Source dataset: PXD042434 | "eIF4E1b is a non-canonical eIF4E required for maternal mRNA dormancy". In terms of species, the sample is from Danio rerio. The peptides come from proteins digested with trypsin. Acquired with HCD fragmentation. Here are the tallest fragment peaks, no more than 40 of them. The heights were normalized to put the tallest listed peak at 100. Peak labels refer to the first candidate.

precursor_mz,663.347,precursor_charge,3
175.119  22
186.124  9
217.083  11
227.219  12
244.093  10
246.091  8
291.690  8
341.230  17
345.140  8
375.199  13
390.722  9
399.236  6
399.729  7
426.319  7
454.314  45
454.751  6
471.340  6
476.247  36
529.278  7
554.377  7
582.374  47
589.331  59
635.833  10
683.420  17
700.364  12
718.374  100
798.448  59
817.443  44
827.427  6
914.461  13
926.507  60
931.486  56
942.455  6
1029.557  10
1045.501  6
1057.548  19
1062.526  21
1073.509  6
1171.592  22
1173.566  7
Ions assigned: y1 175.119, y3 375.199, y4 476.247, y5 589.331, y6 718.374, y7 817.443, y8 931.486, y9 1062.526, b3 341.230, b4 454.314, b5 582.374, b5^2 291.690, b6 683.420, b7 798.448, b7^2 399.729, b8 926.507, b9 1057.548, b9^2 529.278, b10 1171.592, b11^2 635.833, y8-NH3 914.461, y9-NH3 1045.501, y10-NH3 1173.566, b7-H2O^2 390.722, b8-H2O^2 454.751, a4 426.319, a5 554.377, a9 1029.557, int(TD) 217.083, int(DQ) 244.093, int(MN) 246.091, int(QTD) 345.140
Putative IDs: {"RALLQTDQMNVELTAER": "99%"}
Molecular formula: C82H142N26O29S; Calculated monoisotopic mass: 1987.0157 Da; Matched intensity: 92%; Taxon: Danio rerio; Precursor neutral mass: 1987.019 Da